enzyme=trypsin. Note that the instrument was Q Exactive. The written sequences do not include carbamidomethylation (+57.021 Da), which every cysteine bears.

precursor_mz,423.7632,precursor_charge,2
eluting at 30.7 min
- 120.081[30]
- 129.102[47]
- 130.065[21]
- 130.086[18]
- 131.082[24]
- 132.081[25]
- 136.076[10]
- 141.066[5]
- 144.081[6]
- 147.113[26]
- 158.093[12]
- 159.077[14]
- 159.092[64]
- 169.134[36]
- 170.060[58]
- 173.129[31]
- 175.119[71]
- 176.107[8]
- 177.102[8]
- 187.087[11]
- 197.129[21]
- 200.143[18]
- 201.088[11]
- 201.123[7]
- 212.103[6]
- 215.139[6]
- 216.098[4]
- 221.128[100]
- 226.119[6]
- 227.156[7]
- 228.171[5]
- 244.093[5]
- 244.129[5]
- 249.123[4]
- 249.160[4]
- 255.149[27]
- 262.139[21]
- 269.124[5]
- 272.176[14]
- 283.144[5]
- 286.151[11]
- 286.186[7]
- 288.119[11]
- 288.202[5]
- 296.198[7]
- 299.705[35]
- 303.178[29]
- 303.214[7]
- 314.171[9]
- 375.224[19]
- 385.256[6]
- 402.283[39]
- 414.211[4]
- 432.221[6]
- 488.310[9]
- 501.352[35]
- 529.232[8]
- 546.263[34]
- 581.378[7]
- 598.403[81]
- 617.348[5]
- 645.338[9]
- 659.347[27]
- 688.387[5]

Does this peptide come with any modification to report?
No modification to report.

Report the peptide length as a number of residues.
Length: 7 residues.

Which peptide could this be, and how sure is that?
1) TFPVVKR: highly likely, 95%

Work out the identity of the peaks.
175.119 y_1, 303.214 y_2, 402.283 y_3, 501.352 y_4, 598.403 y_5, 299.705 y_5²⁺, 249.123 b_2, 158.093 y_1-NH3, 286.186 y_2-NH3, 385.256 y_3-NH3, 581.378 y_5-NH3, 221.128 a_2, 296.198 internal-PVV, 120.081 imm(F)
Likely co-fragmented peptide: ASAEILDK, 2+, precursor 423.73. Ions: 147.113 y_1, 159.077 b_2, 262.139 y_2, 375.224 y_3, 488.310 y_4, 617.348 y_5, 688.387 y_6